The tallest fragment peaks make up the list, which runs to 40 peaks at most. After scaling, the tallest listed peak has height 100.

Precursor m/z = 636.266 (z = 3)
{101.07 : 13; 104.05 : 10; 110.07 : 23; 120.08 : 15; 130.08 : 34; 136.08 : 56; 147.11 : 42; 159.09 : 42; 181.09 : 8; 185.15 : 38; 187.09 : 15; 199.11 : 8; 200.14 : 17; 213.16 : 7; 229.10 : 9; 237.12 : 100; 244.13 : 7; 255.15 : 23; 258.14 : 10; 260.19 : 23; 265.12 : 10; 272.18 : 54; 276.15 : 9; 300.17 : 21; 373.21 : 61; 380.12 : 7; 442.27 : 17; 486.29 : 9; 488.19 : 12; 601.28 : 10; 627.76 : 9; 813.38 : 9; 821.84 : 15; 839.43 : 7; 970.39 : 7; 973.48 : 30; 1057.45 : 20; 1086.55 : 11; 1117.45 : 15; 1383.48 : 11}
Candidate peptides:
#1 TYDATTHFETTC[Methylthio]DDIK (90%)
Mods: methylthio (MMTS) blocking on C12
Cleavages seen: 5 of 15
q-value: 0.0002
Peak labels: 110.07 = immonium H, 120.08 = immonium F, 136.08 = immonium Y, 147.11 = y(1)+, 237.12 = a(2)+, 265.12 = b(2)+, 627.76 = y(10)++, 821.84 = y(14)++, 970.39 = y(8)+, 1117.45 = y(9)+

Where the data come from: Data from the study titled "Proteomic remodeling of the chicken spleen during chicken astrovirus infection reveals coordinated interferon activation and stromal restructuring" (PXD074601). Species sampled: Gallus gallus. Sample conditions: strain: specific-pathogen-free White Leghorn; material: spleen; time: 4 days post-infection. Protease: trypsin. MS used: Q Exactive.